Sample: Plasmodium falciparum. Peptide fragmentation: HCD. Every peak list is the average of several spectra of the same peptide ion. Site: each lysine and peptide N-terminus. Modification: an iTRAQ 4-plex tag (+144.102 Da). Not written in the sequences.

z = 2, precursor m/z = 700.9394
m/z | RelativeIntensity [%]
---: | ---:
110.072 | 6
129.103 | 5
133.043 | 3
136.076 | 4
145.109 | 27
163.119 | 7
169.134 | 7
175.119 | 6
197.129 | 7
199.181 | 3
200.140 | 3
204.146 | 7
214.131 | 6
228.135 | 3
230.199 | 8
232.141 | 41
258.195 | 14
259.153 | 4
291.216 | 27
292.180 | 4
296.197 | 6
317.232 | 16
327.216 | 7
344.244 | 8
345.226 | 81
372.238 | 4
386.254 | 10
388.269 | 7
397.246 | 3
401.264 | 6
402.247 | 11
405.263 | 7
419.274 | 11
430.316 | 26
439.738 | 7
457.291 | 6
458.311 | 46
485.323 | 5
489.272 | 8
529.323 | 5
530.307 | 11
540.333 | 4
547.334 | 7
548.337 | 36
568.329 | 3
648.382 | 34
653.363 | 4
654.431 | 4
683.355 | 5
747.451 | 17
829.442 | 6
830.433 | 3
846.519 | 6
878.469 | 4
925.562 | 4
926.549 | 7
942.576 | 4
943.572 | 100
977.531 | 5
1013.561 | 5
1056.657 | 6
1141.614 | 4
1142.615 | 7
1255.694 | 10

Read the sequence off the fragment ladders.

In neutral form, the 2+ precursor at m/z 700.9394 has a mass of 1399.864 Da.

Stepping through the y ions from the C-terminus, beginning from water plus a proton (19.018):
y1 291.216: +272.198 = K(+144.10)
y2 419.274: +128.058 = Q
y3 547.334: +128.060 = Q
y4 648.382: +101.048 = T
y5 747.451: +99.069 = V
y6 846.519: +99.068 = V
y7 943.572: +97.053 = P
y8 1056.657: +113.085 = L/I
Interval from the last y ion to the full peptide (MH+): 344.21 = a gap that may be L/I + S, or T + V, after taking off the terminal +144.10 (this step gives no order)

b ions in order from the N-terminus, measured from a proton (1.007):
b1 232.141: +231.134 = S with the terminal +144.10
b2 345.226: +113.085 = L/I
b3 458.311: +113.085 = L/I
b5 654.431: +196.120 = a gap that may be P + V (this step gives no order)

Result: SIIPVVTQQK, 1399.864 Da (calculated). The steps do not tell L from I, so the letters chosen there are not shown by the ladders.

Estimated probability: 0.99
Explained peaks:
145.11	whole tag
169.13	int(PV-CO)
197.13	int(PV)
204.15	a1
232.14	b1
291.22	y1
296.20	int(PVV)
317.23	a2
327.22	b2-H2O
345.23	b2
397.25	int(PVVT)
401.26	y2-H2O
402.25	y2-NH3
419.27	y2
430.32	a3
458.31	b3
529.32	y3-H2O
530.31	y3-NH3
547.33	y3
648.38	y4
653.36	int(PVVTQQ)
654.43	b5
747.45	y5
846.52	y6
925.56	y7-H2O
926.55	y7-NH3
943.57	y7
1056.66	y8